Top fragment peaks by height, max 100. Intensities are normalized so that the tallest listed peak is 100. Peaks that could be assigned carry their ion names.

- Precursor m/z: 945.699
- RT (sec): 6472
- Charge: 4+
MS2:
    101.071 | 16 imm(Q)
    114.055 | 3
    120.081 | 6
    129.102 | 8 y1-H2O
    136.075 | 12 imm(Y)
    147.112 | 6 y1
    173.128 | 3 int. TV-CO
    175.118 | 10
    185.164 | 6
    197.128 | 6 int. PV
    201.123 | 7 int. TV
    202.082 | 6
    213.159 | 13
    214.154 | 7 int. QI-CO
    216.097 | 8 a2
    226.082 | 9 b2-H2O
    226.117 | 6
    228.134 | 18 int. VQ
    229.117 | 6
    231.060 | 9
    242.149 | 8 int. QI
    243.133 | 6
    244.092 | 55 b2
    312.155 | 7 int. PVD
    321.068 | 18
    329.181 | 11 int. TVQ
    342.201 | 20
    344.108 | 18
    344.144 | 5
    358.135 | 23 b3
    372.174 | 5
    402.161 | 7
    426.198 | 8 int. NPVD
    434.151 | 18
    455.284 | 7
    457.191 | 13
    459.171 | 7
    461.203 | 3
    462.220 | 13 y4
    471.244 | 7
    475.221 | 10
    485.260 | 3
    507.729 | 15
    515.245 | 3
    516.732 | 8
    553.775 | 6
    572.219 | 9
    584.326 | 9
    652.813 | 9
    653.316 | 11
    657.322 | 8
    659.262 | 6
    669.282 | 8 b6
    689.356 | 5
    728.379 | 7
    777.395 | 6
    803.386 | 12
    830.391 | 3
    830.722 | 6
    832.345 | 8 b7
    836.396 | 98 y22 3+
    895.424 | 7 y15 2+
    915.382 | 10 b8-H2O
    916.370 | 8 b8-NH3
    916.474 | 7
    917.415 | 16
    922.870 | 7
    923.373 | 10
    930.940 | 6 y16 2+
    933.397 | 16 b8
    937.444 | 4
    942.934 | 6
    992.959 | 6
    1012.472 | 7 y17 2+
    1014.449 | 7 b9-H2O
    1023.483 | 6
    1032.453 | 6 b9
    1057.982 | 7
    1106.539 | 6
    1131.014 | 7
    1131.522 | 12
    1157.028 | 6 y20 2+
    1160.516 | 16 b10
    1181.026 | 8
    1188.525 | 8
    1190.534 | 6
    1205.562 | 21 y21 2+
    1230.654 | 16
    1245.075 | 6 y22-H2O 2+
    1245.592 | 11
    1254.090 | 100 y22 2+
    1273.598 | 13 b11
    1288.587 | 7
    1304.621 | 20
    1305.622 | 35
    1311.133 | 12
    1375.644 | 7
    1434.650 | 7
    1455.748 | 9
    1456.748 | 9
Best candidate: NENPVDYTVQIPPSTTYAITPMKRPMEEDGEEK (90%)
Formula: C163H255N41O58S2
Protein: Interleukin enhancer-binding factor 3 (ILF3, Q12906)
Precursor neutral mass: 3778.767 Da
Residues whose order the peaks leave open: N1-E2, P4-D6, S14-T16, I19-D29, G30-E32

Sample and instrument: The sample is from Homo sapiens. Experimental condition: method: strong cation exchange fractionation; extract: strong cation exchange peptide fraction; fraction: SCX fraction 4. The digesting enzyme was trypsin. The experiment used HCD for fragmentation.